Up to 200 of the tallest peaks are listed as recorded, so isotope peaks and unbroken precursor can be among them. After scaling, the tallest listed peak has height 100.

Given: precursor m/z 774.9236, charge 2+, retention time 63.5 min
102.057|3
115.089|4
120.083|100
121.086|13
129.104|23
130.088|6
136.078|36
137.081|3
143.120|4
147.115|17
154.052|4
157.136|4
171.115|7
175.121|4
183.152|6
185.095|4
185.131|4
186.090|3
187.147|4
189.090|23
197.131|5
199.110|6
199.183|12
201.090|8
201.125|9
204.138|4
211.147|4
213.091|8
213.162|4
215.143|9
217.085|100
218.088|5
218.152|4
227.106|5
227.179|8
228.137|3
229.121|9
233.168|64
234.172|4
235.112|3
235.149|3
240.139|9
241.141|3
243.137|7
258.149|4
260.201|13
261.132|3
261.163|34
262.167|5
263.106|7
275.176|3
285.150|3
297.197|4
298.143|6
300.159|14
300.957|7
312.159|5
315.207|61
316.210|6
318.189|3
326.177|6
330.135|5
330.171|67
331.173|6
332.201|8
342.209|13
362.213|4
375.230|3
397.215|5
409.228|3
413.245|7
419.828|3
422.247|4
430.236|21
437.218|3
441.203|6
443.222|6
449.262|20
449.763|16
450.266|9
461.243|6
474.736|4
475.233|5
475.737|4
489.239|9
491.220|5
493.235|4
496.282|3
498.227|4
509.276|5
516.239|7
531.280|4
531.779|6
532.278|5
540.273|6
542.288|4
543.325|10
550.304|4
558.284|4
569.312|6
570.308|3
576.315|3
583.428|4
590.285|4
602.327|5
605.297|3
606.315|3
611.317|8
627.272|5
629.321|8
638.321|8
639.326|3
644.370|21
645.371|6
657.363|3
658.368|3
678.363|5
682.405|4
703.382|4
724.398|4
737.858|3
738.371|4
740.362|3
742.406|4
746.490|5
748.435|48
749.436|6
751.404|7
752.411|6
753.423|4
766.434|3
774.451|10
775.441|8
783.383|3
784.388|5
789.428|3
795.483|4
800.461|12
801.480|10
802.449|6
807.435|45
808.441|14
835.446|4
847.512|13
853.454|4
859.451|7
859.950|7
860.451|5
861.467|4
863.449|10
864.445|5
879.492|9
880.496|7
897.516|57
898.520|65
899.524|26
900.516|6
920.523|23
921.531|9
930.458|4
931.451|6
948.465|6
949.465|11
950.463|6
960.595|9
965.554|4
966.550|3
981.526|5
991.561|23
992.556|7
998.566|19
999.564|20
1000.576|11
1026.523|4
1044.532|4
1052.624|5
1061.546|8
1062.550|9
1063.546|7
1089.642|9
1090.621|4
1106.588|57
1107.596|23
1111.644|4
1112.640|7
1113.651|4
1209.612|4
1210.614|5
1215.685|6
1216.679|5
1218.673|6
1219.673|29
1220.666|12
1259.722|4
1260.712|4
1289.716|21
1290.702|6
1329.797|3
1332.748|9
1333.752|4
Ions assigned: 102.057 immonium E | 129.104 y1-H2O | 130.088 y1-NH3 | 136.078 immonium Y | 137.081 immonium Y M+1 | 147.115 y1 | 189.090 a2 | 201.125 y2-NH3 | 217.085 b2 | 218.088 b2 M+1 | 218.152 y2 | 297.197 y3-H2O | 300.159 LDA internal | 312.159 b3-H2O | 315.207 y3 | 316.210 y3 M+1 | 326.177 LDP internal | 330.171 b3 | 331.173 b3 M+1 | 342.209 LLD internal | 397.215 LDPA internal | 413.245 LLDA internal | 430.236 y4 | 493.235 YTLD internal | 496.282 y9 2+ | 540.273 b5-H2O | 543.325 y5 | 558.284 b5 | 611.317 b6-H2O | 629.321 b6 | 644.370 y6 | 645.371 y6 M+1 | 724.398 b7-H2O | 742.406 b7 | 789.428 y7-H2O | 807.435 y7 | 808.441 y7 M+1 | 920.523 y8 | 921.531 y8 M+1 | 991.561 y9 | 992.556 y9 M+1 | 1106.588 y10 | 1107.596 y10 M+1 | 1219.673 y11 | 1220.666 y11 M+1
Proposed peptides:
  SELLDALYTLDPAK	secure, 99%
Modifications: none
Elemental formula: C70H113N15O24
Backbone bonds with an ion: 12 of 13
Protein match: DNA phosphorothioation-dependent restriction protein DptF (dptF, A0A1D2LKS2)
Position in protein: 304-317
Order taken from the database: S1-E2

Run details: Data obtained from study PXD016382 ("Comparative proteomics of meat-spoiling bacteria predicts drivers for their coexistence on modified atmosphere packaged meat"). Sample details: material: bacterial cells; medium: meat simulation medium; time: exponential growth phase. Cleaved with trypsin. Acquired on Q Exactive HF-X with HCD.